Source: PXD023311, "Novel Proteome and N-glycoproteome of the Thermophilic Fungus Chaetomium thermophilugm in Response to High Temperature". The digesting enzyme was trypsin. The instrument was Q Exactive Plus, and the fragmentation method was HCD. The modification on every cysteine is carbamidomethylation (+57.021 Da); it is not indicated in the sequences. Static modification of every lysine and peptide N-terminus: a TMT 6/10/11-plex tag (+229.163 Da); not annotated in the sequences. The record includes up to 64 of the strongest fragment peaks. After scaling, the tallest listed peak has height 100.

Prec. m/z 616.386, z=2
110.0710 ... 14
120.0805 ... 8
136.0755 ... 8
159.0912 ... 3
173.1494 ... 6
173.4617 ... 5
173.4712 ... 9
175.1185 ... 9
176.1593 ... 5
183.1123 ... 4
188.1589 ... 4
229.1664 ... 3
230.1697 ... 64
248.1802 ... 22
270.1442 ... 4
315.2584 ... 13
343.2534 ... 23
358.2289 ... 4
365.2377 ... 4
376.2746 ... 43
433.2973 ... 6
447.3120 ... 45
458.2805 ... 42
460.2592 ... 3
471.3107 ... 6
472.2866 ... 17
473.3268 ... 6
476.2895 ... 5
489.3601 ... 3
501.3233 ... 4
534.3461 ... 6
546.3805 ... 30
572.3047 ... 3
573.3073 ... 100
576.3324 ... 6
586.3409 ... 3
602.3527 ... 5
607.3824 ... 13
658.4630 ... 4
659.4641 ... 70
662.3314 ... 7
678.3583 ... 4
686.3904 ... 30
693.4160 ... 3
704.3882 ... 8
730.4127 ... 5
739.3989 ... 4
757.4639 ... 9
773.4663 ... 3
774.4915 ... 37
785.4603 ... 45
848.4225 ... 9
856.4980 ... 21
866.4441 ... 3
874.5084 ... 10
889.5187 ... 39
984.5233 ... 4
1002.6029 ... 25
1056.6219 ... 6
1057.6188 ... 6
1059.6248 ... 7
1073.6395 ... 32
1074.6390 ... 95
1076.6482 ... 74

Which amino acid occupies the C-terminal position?
K (lysine).

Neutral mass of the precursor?
The neutral mass is 1230.757 Da, from (m/z − 1.00728) × 2.

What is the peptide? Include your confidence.
LDDLVAK (99%)

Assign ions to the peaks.
230.1697: intact tag | 315.2584: a1 | 343.2534: b1 | 376.2746: y1 | 447.3120: y2 | 458.2805: b2 | 546.3805: y3 | 573.3073: b3 | 607.3824: parent-H2O++ | 659.4641: y4 | 686.3904: b4 | 757.4639: y5-NH3 | 774.4915: y5 | 785.4603: b5 | 856.4980: b6 | 889.5187: y6

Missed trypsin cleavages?
The peptide contains none.